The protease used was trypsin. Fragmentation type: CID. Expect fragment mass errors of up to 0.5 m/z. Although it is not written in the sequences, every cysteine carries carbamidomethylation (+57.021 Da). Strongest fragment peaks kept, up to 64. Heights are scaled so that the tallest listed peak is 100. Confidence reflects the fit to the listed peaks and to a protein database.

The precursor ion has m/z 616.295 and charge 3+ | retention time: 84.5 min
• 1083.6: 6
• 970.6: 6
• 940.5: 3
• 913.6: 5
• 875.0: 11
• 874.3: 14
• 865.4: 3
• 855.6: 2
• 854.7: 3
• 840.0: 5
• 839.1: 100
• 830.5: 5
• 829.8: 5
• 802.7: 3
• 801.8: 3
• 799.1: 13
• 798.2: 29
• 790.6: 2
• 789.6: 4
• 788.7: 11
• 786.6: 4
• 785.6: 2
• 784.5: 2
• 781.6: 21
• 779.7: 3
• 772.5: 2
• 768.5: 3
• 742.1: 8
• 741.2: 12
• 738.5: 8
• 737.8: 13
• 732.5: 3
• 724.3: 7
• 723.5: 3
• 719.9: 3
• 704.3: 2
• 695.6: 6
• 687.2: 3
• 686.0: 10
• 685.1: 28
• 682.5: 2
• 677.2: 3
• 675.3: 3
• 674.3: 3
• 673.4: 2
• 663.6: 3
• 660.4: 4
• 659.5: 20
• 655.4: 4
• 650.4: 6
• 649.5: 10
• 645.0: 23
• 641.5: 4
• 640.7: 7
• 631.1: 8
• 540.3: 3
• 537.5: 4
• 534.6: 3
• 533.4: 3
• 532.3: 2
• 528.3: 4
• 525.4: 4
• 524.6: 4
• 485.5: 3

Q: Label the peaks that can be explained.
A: y6 (655.4), y7 (768.5), y9 (940.5), y12²⁺ (645.0), y13²⁺ (737.8), y14²⁺ (781.6), y15²⁺ (839.1), y16²⁺ (874.3)

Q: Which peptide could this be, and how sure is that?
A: VADSWGYQTALDAQHGK
Confidence in the match: confident
Alternative assignments: none

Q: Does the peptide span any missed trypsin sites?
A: Count: 0.